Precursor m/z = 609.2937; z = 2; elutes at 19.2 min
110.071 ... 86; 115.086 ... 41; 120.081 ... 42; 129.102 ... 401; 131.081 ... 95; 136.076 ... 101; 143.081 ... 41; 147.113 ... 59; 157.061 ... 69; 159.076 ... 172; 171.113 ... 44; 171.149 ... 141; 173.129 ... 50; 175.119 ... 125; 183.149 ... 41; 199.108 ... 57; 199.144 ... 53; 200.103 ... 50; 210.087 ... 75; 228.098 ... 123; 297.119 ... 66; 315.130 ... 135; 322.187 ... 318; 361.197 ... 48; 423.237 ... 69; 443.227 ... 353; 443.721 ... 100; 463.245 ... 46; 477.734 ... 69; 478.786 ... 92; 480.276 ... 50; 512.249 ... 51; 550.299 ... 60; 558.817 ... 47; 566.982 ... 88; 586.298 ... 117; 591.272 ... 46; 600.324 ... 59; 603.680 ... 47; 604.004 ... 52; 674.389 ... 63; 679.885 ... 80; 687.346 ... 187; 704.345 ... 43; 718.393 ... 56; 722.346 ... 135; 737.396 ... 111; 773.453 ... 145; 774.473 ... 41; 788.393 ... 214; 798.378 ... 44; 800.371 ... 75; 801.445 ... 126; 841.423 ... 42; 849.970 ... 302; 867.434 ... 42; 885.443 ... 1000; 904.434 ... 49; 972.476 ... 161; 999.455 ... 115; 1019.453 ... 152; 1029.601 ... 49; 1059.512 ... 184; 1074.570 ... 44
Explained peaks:
y1: 175.119
y2: 322.187
y3: 423.237
y4: 586.298
y5: 687.346
y6: 788.393
y7: 885.443
y7++: 443.227
y8: 972.476
y9: 1059.512
b2: 159.076
y7-H2O: 867.434
y8-H2O++: 477.734
b3-H2O: 228.098
b4-H2O: 315.130
a2: 131.081
int PT-CO: 171.113
int PT: 199.108
immonium F: 120.081
immonium Y: 136.076
Putative IDs: {"ASSSPTTYTFR": "99%"}
PTMs: none | Molecular formula: C53H80N14O19 | Calculated mass: 1216.5724 Da | Precursor mass error: +0.4 ppm | Matched intensity: 50% | Bonds covered: 9 of 10 | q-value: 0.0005 | Neutral mass: 1216.573 Da | Order taken from the database: A1-S2

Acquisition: Taxon: Akkermansia muciniphila ATCC BAA-835. Sample details: strain: MucT (ATCC BAA-835); material: cells; medium: basal medium; treatment: vehicle control; time: 21 h. The proteins had been digested by trypsin. How were the spectra acquired? On Orbitrap Exploris 480, using HCD.